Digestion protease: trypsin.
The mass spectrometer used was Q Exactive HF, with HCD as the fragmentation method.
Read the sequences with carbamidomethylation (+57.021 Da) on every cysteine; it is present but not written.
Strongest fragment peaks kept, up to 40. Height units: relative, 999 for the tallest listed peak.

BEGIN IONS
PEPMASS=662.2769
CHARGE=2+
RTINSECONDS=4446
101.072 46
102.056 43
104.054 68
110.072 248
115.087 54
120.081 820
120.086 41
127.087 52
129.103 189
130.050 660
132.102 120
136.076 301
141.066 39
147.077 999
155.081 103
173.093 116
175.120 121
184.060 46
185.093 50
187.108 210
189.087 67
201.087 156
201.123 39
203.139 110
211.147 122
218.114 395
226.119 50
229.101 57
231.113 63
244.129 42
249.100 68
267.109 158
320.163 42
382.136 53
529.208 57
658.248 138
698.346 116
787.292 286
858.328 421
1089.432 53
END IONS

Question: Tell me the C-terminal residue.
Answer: It is glutamine (Q).

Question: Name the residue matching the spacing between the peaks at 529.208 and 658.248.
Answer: Taking the difference yields 129.040, in agreement with glutamate (E), residue mass 129.043.

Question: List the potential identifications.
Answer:
* HEDFEEAFTAQ, 99%

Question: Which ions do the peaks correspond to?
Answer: 147.077 = y(1), 120.081 = immonium F, 130.050 = y(1)-17, 858.328 = b(7), 218.114 = y(2), 787.292 = b(6), 110.072 = immonium H, 267.109 = b(2), 201.087 = y(2)-17, 658.248 = b(5), 173.093 = internal TA, 155.081 = internal TA-18, 249.100 = b(2)-18, 529.208 = b(4), 382.136 = b(3), 101.072 = immonium Q, 102.056 = immonium E, 320.163 = internal AFT

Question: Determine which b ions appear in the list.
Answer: b2, b3, b4, b5, b6 and b7.

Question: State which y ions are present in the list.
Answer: y1 and y2.

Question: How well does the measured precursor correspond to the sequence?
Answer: Calculation gives m/z 662.2780, hence an error of -1.7 ppm.